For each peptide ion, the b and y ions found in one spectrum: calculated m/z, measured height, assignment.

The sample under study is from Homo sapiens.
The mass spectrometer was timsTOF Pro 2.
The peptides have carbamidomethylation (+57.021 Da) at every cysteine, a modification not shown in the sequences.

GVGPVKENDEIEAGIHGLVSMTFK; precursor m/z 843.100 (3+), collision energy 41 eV
mz=395.229 int=755 y3
mz=510.271 int=505 y9 2+
mz=595.324 int=879 y11 2+
mz=613.301 int=531 y5
mz=630.842 int=567 y12 2+
mz=634.312 int=588 b12 2+
mz=667.377 int=603 b7
mz=698.341 int=962 b14 2+
mz=712.370 int=479 y6
mz=751.905 int=468 y14 2+
mz=816.427 int=916 y15 2+
mz=825.454 int=323 y7
mz=882.475 int=755 y8
mz=896.447 int=728 b9
mz=958.000 int=999 b19 2+
mz=1001.516 int=208 b20 2+
mz=1019.534 int=494 y9
mz=1025.490 int=229 b10
mz=1117.560 int=833 b22 2+
mz=1132.618 int=572 y10
mz=1138.574 int=718 b11
mz=1186.102 int=728 y22 2+
mz=1189.640 int=390 y11
mz=1191.094 int=739 b23 2+
mz=1267.616 int=302 b12
mz=1338.654 int=130 b13
mz=1395.675 int=562 b14
mz=1508.759 int=437 b15

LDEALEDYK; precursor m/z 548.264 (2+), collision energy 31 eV
mz=310.176 int=537 y2
mz=667.330 int=435 y5
mz=671.325 int=999 b6
mz=738.367 int=706 y6
mz=867.409 int=417 y7
mz=982.436 int=329 y8

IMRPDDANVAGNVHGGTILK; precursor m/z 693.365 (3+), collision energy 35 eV
mz=260.197 int=460 y2
mz=363.219 int=507 y7 2+
mz=400.192 int=460 b7 2+
mz=457.213 int=999 b8 2+
mz=469.775 int=712 y9 2+
mz=506.748 int=448 b9 2+
mz=533.804 int=614 y11 2+
mz=570.777 int=370 b11 2+
mz=583.338 int=614 y12 2+
mz=588.372 int=405 y6
mz=613.313 int=244 b5
mz=725.430 int=268 y7
mz=728.340 int=519 b6
mz=745.862 int=500 b14 2+
mz=774.373 int=358 b15 2+
mz=799.377 int=448 b7
mz=913.420 int=649 b8
mz=966.491 int=374 b19 2+
mz=995.563 int=193 y10
mz=1012.488 int=677 b9
mz=1066.600 int=311 y11
mz=1083.525 int=208 b10
mz=1254.590 int=283 b12